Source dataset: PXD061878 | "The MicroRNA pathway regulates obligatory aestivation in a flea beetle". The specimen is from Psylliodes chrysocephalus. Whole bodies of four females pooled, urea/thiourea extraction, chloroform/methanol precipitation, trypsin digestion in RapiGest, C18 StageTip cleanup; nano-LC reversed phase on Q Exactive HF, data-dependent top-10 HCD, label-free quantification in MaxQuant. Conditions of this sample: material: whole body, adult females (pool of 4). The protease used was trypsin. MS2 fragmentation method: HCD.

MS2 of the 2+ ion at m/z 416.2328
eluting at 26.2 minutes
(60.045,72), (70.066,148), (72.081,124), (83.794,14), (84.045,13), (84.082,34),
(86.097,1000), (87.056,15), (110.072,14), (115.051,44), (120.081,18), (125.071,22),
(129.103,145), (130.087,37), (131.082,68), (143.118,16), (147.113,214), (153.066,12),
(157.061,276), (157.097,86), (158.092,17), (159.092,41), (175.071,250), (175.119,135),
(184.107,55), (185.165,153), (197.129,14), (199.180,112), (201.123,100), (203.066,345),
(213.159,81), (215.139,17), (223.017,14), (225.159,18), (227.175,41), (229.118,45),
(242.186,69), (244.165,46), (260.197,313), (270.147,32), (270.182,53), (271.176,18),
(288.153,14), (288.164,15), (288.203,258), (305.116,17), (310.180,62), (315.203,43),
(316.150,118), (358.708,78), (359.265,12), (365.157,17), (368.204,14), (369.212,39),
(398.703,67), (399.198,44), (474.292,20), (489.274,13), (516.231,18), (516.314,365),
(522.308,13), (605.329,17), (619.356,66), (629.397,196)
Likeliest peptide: SDLVEIR, 0.80
Precursor neutral mass: 830.451 Da
Ion assignments:
  60.045 a1
  72.081 imm. V
  84.045 imm. E-H2O
  86.097 imm. L/I
  158.092 y1-NH3
  175.071 a2
  175.119 y1
  185.165 LV-CO internal
  201.123 DL-CO internal
  203.066 b2
  213.159 LV internal
  229.118 DL internal
  271.176 y2-NH3
  288.153 a3
  288.203 y2
  315.203 y5++
  316.150 b3
  516.314 y4
  629.397 y5